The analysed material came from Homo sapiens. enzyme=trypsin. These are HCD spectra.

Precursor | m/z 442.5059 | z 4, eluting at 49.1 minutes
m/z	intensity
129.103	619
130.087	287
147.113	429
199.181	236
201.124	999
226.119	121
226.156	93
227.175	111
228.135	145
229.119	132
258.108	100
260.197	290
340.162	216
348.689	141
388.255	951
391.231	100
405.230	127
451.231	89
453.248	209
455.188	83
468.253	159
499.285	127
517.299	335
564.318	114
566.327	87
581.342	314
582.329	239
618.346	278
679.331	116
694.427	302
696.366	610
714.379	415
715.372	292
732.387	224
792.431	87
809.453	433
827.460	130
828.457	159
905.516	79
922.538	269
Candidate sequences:
1. DLKPQNLLINTEGAIK [0.99]
Modified residues: none
Elemental formula: C78H135N21O25
Calculated mass: 1765.9938 Da
Precursor mass error: +0.4 ppm
Cleavages seen: 11 of 15
Protein: Cyclin-dependent kinase 2 (CDK2, P24941)
Protein positions: 127-142
Organism: Homo sapiens
Precursor neutral mass: 1765.994 Da
Order not shown by the fragments: D1-L2, K3-Q5, G13-A14
Peak assignments:
129.103,y1-H2O
130.087,y1-NH3
147.113,y1
199.181,LL-CO internal
201.124,a2
226.119,PQ internal
226.156,KP internal
227.175,LL internal
228.135,NL internal
229.119,b2
258.108,EGA internal
260.197,y2
340.162,PQN internal
348.689,b6²⁺
388.255,y4
405.230,b7²⁺
453.248,PQNL internal
499.285,y5-H2O
517.299,y5
564.318,b5-H2O
566.327,b10-H2O²⁺
582.329,b5
618.346,y6
696.366,b6
714.379,y7-H2O
732.387,y7
792.431,b7-NH3
809.453,b7
827.460,y8-H2O
905.516,b8-NH3
922.538,b8